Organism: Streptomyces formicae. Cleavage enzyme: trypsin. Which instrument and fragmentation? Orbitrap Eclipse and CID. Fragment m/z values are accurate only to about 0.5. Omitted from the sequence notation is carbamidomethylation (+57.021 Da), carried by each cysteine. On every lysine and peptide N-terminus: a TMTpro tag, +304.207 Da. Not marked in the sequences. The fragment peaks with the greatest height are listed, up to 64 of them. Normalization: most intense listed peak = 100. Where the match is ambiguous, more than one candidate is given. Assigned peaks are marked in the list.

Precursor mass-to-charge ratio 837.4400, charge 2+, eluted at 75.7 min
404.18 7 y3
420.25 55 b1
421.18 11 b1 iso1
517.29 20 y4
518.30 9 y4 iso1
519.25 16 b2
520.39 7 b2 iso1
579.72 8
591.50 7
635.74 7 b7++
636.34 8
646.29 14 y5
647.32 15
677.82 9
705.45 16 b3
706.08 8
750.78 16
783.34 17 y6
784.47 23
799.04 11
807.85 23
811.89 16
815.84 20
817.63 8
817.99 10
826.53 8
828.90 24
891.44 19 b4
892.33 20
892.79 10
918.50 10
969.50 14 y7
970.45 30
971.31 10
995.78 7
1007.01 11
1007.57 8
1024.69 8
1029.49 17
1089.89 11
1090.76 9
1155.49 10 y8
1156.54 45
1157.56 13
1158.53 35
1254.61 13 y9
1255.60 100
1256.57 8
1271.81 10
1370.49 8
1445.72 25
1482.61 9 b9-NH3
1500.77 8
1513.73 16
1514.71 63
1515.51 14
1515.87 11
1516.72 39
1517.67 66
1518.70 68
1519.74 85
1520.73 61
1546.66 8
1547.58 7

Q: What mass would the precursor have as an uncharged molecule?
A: Using (m/z − 1.00728) × 2, the mass is 1672.865 Da.

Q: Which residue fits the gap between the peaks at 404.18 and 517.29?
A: Peak-to-peak difference 113.11; matches leucine or isoleucine (L/I), residue mass 113.08.

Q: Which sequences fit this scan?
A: DVWWHEITQR
Confidence: 99%
Other possibilities: n/a

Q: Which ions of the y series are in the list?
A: y3, y4, y5, y6, y7, y8 and y9.

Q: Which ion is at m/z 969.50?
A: That peak, m/z 969.50, is y7: the last 7 residues (WHEITQR), charge 1+.

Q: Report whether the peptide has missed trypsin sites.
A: None were missed.